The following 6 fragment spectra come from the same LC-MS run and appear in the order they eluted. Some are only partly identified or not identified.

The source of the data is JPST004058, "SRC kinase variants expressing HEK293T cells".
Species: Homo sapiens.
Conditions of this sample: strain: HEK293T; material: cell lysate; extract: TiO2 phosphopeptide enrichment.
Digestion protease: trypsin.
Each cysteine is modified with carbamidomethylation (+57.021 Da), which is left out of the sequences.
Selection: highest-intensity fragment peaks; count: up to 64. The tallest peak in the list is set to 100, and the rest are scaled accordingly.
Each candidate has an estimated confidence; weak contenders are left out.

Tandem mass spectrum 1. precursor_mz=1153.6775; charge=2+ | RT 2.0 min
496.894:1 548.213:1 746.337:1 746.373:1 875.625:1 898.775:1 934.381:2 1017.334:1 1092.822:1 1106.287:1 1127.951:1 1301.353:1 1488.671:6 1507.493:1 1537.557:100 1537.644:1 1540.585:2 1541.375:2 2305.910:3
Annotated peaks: none made
Hits: no confident match

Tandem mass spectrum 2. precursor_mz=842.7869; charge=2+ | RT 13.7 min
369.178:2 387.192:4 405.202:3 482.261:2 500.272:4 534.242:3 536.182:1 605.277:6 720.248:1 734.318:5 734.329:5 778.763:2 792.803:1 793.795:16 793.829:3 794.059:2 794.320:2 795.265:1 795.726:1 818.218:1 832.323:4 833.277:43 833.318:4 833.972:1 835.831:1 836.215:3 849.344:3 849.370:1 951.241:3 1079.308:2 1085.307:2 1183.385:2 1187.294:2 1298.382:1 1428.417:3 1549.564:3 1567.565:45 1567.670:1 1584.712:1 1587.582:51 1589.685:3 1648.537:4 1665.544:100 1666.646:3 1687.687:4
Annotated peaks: none made
Hits: unidentified

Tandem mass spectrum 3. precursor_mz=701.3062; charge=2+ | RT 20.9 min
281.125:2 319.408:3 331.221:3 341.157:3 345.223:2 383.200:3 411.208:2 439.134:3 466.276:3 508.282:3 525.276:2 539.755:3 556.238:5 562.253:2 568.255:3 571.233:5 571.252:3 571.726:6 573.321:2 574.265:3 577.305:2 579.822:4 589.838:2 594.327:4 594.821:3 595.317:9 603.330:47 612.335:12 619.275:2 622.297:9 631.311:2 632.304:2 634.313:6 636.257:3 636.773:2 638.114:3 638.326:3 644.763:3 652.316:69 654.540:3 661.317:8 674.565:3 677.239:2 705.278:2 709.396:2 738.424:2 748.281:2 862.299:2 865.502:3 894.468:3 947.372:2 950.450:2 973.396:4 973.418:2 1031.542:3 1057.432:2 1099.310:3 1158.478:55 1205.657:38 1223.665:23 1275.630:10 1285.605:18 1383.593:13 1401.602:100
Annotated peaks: none made
Hits: none found

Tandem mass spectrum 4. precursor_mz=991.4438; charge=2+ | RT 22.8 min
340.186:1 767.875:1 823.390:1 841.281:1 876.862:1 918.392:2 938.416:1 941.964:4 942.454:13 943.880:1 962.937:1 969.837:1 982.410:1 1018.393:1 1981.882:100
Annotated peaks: none made
Hits: no reliable match

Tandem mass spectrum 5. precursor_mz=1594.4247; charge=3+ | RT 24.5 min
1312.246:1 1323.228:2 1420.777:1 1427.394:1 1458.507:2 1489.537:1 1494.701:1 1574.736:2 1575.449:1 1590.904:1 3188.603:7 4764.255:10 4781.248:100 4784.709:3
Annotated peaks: none made
Hits: unassigned

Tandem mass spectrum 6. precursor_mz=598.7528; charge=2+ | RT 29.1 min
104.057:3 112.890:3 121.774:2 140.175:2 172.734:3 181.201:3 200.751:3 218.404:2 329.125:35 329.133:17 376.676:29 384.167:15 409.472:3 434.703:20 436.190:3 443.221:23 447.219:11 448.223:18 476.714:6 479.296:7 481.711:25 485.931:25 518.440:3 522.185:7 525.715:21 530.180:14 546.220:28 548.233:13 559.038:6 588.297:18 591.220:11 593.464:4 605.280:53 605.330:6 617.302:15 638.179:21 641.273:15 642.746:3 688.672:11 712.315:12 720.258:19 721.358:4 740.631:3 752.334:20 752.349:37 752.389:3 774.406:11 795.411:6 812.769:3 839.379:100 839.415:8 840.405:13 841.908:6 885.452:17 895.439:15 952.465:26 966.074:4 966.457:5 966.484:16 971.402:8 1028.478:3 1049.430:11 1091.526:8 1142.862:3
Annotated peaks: none made
Hits: no peptide assigned